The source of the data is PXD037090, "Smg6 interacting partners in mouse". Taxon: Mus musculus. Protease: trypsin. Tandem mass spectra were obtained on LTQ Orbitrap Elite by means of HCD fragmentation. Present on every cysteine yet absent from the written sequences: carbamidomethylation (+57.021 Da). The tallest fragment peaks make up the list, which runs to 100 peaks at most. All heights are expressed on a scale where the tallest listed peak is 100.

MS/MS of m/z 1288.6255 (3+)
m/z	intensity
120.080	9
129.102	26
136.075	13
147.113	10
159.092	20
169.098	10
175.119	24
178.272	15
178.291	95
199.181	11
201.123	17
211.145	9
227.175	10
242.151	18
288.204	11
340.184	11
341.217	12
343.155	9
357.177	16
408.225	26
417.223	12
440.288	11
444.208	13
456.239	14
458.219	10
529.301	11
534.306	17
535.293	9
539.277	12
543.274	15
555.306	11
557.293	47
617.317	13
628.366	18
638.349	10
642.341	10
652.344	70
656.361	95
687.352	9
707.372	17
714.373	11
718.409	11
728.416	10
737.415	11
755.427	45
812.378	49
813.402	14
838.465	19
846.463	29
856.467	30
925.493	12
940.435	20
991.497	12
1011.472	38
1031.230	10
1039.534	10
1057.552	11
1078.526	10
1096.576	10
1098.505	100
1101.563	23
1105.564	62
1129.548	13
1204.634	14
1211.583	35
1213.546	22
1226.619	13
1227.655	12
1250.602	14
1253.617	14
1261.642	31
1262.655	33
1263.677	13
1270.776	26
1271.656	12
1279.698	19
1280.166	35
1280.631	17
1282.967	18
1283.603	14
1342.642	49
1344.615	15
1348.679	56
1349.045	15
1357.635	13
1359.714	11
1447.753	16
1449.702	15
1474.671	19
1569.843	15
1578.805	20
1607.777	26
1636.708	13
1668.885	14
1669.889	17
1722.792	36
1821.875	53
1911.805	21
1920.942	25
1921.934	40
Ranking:
1. DLDKAITVSSALQAGVVWVNCYMMLSAQCPFGGFK, probability 0.90
2. DLDKAIVTSSALQAGVVWVNCYMMLSAQCPFGGFK, probability 0.10
The order of two neighbouring residues is in doubt.
Calculated mass: 3862.8555 Da
Mass error: -0.2 ppm
Matched intensity: 41%
From protein: Aldehyde dehydrogenase 1A1 (Aldh1a1, P24549)
Residues: 436-470
Taxon: Mus musculus
Residues whose order the peaks leave open: D1-A5, T7-V8, S9-A11, L12-A14, G15-V16, W18-C21, Y22-M23, P30-F31, G32-F34
Explained peaks, taking the likeliest candidate: 120.08: immonium F, 129.10: y1-H2O, 136.08: immonium Y, 147.11: y1, 159.09: immonium W, 201.12: a2, 408.23: y4, 543.27: b5, 628.37: a6, 638.35: b6-H2O, 652.34: y6, 656.36: b6, 707.37: b14^2, 812.38: y7, 838.47: b8-H2O, 856.47: b8, 925.49: b9-H2O, 940.44: y8, 1011.47: y9, 1098.51: y10, 1101.56: b11, 1105.56: b21-H2O^2, 1211.58: y11, 1261.64: b23^2, 1282.97: p-NH3^3, 1342.64: y12, 1569.84: b16, 1636.71: y14, 1668.89: b17, 1669.89: b17 iso1